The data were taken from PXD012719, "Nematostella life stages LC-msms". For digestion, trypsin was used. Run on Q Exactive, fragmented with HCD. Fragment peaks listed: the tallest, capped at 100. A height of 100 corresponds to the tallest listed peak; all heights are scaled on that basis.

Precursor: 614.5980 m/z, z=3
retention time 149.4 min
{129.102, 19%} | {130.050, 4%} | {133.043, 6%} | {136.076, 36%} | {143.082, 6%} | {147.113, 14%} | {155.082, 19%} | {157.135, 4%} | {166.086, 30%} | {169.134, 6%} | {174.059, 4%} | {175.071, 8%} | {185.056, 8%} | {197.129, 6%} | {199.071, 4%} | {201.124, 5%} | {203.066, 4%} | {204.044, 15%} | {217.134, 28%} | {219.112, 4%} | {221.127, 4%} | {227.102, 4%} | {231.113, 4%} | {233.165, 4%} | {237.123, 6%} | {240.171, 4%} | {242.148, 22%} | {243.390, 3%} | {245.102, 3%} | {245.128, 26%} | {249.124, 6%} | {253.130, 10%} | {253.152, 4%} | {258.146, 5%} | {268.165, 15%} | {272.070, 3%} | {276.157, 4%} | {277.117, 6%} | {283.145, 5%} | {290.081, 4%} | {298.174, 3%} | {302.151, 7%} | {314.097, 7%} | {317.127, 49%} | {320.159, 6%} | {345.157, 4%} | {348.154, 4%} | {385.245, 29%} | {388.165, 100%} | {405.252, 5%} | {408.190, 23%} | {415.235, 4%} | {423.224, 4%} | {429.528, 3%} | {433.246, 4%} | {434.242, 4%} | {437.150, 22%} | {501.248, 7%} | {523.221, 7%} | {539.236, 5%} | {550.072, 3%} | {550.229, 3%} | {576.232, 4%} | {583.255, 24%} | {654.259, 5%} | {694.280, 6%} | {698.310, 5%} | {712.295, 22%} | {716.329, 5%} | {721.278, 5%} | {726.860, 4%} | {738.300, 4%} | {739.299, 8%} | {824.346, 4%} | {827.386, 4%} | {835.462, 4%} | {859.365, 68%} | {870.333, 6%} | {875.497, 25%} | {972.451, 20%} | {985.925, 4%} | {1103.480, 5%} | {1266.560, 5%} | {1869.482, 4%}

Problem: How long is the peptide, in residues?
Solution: 14 amino acid residues.

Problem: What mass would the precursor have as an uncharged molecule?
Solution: Taking the proton mass 1.00728 off the m/z and then multiplying by 3 gives 1840.772 Da.

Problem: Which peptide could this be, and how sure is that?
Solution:
  DSEPFYMIFEC(+57.02)FEK, 99%

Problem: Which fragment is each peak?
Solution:
859.365: y6
136.076: imm Y
583.255: y4
408.190: internal-PFY
712.295: y5
437.150: internal-FEC(+57.02)
972.451: y7
129.102: y1-H2O
147.113: y1
185.056: b2-H2O
175.071: a2
739.299: b6
314.097: b3-H2O
870.333: b7
694.280: y5-H2O
133.043: imm C(cam)
1103.480: y8
698.310: y10-H2O++
1266.560: y9
539.236: internal-PFYM
721.278: b6-H2O
258.146: y2-H2O
203.066: b2
423.224: y3
276.157: y2
576.232: b5